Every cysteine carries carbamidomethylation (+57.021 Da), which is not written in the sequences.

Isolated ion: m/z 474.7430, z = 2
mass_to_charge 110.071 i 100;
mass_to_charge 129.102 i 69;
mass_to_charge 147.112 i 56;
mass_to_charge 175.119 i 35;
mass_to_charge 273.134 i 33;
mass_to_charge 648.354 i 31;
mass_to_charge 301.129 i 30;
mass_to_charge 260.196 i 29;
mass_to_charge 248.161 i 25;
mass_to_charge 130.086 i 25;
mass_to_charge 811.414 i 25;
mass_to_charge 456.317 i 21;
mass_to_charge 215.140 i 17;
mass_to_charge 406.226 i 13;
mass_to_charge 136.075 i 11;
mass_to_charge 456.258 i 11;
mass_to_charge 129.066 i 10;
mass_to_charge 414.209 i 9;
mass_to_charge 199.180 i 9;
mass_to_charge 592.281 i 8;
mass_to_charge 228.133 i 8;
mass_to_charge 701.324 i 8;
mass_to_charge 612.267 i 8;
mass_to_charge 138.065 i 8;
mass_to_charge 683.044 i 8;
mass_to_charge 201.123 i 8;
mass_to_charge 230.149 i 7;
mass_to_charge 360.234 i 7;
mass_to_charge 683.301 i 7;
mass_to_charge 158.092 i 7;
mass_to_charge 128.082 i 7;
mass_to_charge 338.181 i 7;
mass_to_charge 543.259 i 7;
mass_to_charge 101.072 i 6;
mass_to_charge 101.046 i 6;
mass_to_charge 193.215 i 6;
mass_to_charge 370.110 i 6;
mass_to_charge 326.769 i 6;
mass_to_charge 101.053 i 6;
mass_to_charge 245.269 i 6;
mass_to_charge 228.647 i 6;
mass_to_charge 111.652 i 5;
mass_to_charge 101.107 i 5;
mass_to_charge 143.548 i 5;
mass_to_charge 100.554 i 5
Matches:
1. HYLESATK | 0.99
Modified residues: none | Calculated mass: 947.4712 Da | Protein's organism: Marchantia polymorpha | Precursor neutral mass: 947.471 Da
Annotated peaks: 147.112 -> y1, 248.161 -> y2, 406.226 -> y4, 648.354 -> y6, 811.414 -> y7, 301.129 -> b2, 414.209 -> b3, 543.259 -> b4, 701.324 -> b6, 129.102 -> y1-H2O, 130.086 -> y1-NH3, 230.149 -> y2-H2O, 612.267 -> b5-H2O, 273.134 -> a2, 101.107 -> imm. K, 110.071 -> imm. H, 136.075 -> imm. Y

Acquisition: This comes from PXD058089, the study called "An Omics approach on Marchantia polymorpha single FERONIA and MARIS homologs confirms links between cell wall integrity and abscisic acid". The origin of the sample is Marchantia polymorpha. Sample conditions: run type: fraction series; material: thallus with rhizoids; pooled conditions: Tak-1, Tak-2, Mpfer-1, Mpmri-1; extract: strong cation exchange fractionation; fraction: SCX fraction 8. The digest was prepared with trypsin. Note that the data were acquired on Q Exactive Plus with HCD fragmentation.